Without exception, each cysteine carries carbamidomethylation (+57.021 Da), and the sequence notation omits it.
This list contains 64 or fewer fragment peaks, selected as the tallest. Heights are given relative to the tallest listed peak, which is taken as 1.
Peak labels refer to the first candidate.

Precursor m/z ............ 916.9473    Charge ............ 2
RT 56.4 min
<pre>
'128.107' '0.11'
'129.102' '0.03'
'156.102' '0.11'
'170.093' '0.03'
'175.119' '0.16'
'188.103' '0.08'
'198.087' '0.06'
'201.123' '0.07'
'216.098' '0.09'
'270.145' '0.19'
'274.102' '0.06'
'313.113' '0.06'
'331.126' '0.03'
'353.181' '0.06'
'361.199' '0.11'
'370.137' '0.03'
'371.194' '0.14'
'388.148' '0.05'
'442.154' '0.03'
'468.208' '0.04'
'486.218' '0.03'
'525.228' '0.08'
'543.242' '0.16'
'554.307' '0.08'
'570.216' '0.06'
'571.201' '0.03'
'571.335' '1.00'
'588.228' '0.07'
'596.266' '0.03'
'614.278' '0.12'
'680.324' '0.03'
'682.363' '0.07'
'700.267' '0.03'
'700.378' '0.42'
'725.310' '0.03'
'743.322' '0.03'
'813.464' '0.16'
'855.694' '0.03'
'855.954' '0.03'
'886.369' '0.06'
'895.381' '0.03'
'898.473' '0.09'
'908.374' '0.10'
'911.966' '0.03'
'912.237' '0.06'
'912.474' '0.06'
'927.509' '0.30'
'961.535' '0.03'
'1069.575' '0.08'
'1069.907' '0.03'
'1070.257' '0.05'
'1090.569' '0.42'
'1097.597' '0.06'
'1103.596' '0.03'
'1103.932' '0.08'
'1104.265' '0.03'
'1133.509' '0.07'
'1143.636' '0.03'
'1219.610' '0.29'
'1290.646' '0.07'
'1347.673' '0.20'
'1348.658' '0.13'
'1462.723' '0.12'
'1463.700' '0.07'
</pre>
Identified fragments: 175.12 y1 +R, 361.20 y2 +W, 571.34 y4 +PL, 700.38 y5 +E, 813.46 y6 +I, 927.51 y7 +N, 1090.57 y8 +Y, 1219.61 y9 +E, 1290.65 y10 +A, 1347.67 y11 +G, 156.10 b1 +(ac)-I, 270.15 b2 +N, 371.19 b3 +T, 486.22 b4 +D, 543.24 b5 +G, 614.28 b6 +A, 743.32 b7 +E, 1133.51 b10 +YNI, 554.31 y4-NH3, 682.36 y5-H2O, 353.18 b3-H2O, 468.21 b4-H2O, 525.23 b5-H2O, 596.27 b6-H2O, 725.31 b7-H2O, 128.11 a1, 188.10 internal NT-CO, 198.09 internal NT-H2O, 216.10 internal NT, 274.10 internal TDG, 313.11 internal NTD-H2O, 331.13 internal NTD, 388.15 internal NTDG
Sequence: (ac)-INTDGAEYNIEPLWR (0.99)
Modifications: acetylation on the N-terminus | Elemental formula: C82H121N21O27 | Theoretical neutral mass: 1831.8741 Da | Mass error: +3.3 ppm | Bond coverage: 13 of 14 | Organism: Homo sapiens | Measured neutral mass: 1831.880 Da

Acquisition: The sample derives from Homo sapiens. Protease: trypsin. The method of fragmentation was HCD.